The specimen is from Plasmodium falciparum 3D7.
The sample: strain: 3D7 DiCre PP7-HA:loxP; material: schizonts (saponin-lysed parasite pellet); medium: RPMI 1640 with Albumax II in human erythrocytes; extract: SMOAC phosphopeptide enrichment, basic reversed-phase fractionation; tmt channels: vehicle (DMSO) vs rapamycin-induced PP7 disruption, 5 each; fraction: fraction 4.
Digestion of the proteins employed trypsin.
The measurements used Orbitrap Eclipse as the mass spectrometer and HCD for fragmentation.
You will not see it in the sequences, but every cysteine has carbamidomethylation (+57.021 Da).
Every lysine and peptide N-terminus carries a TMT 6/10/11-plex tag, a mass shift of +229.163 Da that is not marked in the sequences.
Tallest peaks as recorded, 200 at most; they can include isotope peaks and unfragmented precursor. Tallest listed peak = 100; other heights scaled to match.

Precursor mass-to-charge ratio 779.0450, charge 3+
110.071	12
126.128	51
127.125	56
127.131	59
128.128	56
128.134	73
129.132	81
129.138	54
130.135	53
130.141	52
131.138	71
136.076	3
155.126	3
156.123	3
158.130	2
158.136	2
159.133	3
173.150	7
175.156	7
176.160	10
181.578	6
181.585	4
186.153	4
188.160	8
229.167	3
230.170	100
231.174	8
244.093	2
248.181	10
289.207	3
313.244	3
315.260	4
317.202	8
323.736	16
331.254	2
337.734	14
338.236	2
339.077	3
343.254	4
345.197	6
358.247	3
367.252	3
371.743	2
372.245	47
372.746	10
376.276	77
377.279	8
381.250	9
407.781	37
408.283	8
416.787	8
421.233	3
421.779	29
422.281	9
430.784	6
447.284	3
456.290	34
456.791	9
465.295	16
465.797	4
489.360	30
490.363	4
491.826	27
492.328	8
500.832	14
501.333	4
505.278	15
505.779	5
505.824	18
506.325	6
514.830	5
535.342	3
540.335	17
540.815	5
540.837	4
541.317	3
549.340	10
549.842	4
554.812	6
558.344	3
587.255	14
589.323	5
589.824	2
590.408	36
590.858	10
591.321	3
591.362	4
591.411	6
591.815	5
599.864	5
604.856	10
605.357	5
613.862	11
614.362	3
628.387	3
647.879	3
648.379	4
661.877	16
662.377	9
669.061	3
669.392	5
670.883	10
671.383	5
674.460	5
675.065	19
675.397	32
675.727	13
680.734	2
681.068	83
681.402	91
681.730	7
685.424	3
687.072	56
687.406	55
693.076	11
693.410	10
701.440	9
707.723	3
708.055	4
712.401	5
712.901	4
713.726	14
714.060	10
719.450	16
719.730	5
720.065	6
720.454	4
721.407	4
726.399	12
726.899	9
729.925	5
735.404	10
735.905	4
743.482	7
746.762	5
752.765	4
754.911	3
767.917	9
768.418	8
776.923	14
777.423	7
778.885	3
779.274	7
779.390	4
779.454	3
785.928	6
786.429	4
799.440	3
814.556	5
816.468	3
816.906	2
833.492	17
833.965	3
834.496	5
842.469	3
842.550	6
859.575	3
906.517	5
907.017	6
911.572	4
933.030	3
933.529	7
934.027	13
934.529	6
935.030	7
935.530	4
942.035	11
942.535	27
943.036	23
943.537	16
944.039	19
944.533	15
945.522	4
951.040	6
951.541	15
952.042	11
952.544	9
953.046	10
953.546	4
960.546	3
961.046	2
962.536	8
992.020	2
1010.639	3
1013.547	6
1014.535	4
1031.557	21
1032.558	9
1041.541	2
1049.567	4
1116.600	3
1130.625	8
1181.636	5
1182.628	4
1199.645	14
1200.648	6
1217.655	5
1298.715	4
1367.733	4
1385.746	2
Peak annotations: y1 +K = 376.28, y2 +I = 489.36, y3 +T = 590.41, y4 +E = 719.45, y5 +N = 833.49, y6 +E = 962.54, b1 +S = 317.20, b2 +K = 674.46, b2++ = 337.73, b3++ +S(ph) = 421.23, y4-H2O = 701.44, y5-NH3 = 816.47, y7-H3PO4 = 1031.56, y8-H3PO4 = 1130.63, b3-H3PO4 = 743.48, b3-H3PO4++ = 372.25, b4-H3PO4 = 842.55, b4-H3PO4++ = 421.78, b5-H3PO4++ = 505.28, b6-H3PO4++ = 554.81, a1 = 289.21, whole tag = 230.17, reporter = 126.13, reporter = 127.13, reporter = 127.13, reporter = 128.13, reporter = 128.13, reporter = 129.13, reporter = 129.14, reporter = 130.14, reporter = 130.14, reporter = 131.14, whole tag M+1 = 231.17, b2++ M+1 = 338.24, b3-H3PO4++ M+1 = 372.75, y1 M+1 = 377.28, b4-H3PO4++ M+1 = 422.28, y2 M+1 = 490.36, b5-H3PO4++ M+1 = 505.78, y4 M+1 = 720.45, y5 M+1 = 834.50, y7-H3PO4 M+1 = 1032.56
Best hit: SKS(ph)VS(ph)VS(ph)ENETIK (confidence 98%)
Mods: phosphorylation on S3, phosphorylation on S5 and phosphorylation on S7 | Theoretical neutral mass: 2334.1131 Da | Precursor error: +0.0 ppm | Explained intensity: 45% | Bond coverage: 9 of 12 | From protein: Inner membrane complex protein 1f, putative (PF3D7_1351700, A0A5K1K988) | Protein's organism: Plasmodium falciparum